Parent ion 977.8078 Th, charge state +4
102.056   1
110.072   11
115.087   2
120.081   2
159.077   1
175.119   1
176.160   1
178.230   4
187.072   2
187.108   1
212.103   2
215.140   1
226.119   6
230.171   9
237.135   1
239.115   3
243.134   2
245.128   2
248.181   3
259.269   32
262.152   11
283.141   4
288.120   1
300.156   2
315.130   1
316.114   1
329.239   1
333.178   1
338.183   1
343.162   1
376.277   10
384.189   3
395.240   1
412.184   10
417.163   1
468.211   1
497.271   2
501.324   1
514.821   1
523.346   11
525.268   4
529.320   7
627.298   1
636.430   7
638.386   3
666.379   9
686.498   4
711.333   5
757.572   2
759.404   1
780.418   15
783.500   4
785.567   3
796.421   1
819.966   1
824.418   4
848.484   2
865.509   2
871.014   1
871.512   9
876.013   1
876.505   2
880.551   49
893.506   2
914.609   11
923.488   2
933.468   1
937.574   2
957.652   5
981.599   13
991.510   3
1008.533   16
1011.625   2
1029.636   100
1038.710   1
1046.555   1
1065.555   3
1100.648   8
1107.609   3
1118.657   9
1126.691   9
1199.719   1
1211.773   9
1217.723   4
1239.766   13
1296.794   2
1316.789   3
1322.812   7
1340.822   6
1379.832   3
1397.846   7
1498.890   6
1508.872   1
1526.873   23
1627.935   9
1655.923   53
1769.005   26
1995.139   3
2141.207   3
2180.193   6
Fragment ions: 376.28 y1 +K[TMT6plex], 523.35 y2 +F, 636.43 y3 +L, 783.50 y4 +F, 880.55 y5 +P, 981.60 y6 +T, 1118.66 y7 +H, 1217.72 y8 +V, 1316.79 y9 +V, 329.24 b1 +[TMT6plex]-V, 686.50 b2 +K[TMT6plex], 785.57 b3 +V, 914.61 b4 +E, 1029.64 b5 +D, 1126.69 b6 +P, 1239.77 b7 +L, 1340.82 b8 +T, 1397.85 b9 +G, 1655.92 b11 +EE, 1769.01 b12 +L, 2180.19 b16, 1100.65 y7-H2O, 1199.72 y8-H2O, 1011.63 b5-H2O, 1322.81 b8-H2O, 1379.83 b9-H2O, 1508.87 b10-H2O, 876.01 b12-H2O^2, 876.51 b12-NH3^2, 757.57 a3, 1211.77 a7, 1627.94 a11, 159.08 internal TG, 187.07 internal GE, 215.14 internal LT, 226.12 internal PQ, 237.14 internal VH, 239.12 internal HT, 243.13 internal EL, 245.13 internal PF, 283.14 internal PQG, 288.12 internal TGE, 300.16 internal GEI, 315.13 internal QGE, 316.11 internal GEE, 338.18 internal VHT, 412.18 internal PQGE, 417.16 internal TGEE, 525.27 internal PQGEI, 627.30 internal PLTGEE, 102.06 Imm-E, 110.07 Imm-H, 120.08 Imm-F, 230.17 whole tag
Likeliest peptide: [TMT6plex]-VK[TMT6plex]VEDPLTGEELPQGEIGEIVVHTPFLFK[TMT6plex] - 99%
Modified residues: a TMT 6/10/11-plex tag on the N-terminus, a TMT 6/10/11-plex tag on K2 and a TMT 6/10/11-plex tag on K29
Chemical formula: C173[13C]12H294N37[15N]3O51
Intensity explained: 69%
Cleavages seen: 21 of 28
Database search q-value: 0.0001
Protein match: Putative acyl--CoA ligase YdaB (ydaB, P96575)
Residues: 335-363
Taxon: Bacillus subtilis
Order not shown by the fragments: P13-E16, I17-I20

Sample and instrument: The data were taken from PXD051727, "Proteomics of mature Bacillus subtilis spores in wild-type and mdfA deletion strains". The specimen is from Bacillus subtilis PY79. Sample conditions: strain: PY79; material: mature spores; extract: high pH reversed-phase peptide fraction; fraction: 5. Digestion was done with trypsin. Analysis was carried out on Orbitrap Fusion.